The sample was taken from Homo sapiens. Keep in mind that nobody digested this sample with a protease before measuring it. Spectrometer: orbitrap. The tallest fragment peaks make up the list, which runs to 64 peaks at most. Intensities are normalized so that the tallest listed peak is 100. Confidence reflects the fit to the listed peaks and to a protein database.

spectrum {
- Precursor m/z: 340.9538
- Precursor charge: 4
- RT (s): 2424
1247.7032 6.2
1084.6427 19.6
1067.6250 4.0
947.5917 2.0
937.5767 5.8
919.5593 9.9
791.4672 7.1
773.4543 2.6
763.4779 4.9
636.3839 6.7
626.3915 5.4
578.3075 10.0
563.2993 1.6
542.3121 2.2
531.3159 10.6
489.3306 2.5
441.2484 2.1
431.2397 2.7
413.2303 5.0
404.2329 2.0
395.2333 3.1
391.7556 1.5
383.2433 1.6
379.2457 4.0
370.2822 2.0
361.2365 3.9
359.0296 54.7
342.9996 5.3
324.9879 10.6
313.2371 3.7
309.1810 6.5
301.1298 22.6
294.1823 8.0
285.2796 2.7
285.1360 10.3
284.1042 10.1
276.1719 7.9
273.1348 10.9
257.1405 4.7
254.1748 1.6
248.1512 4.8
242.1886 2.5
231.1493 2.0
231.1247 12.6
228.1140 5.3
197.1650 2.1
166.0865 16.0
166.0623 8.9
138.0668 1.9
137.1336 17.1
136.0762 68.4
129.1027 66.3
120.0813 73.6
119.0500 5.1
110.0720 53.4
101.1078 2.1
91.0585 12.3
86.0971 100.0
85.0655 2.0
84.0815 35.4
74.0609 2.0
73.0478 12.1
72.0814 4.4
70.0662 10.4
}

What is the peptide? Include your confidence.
{"IYHKLKHFKF": 0.99}

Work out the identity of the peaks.
immonium K-NH3 84.0815 | immonium L/I 86.0971 | immonium K 101.1078 | immonium H 110.0720 | immonium F 120.0813 | immonium Y 136.0762 | y1 166.0865 | internal KL 242.1886 | internal HF-CO 257.1405 | internal YH-CO 273.1348 | y2-H2O 276.1719 | internal HF 285.1360 | y2 294.1823 | internal YH 301.1298 | internal KLK 370.2822 | internal HKL 379.2457 | b6-H2O++ 383.2433 | internal KHF 413.2303 | y3 441.2484 | b4 542.3121 | y4 578.3075 | y7 947.5917 | b8 1067.6250 | y8 1084.6427 | y9 1247.7032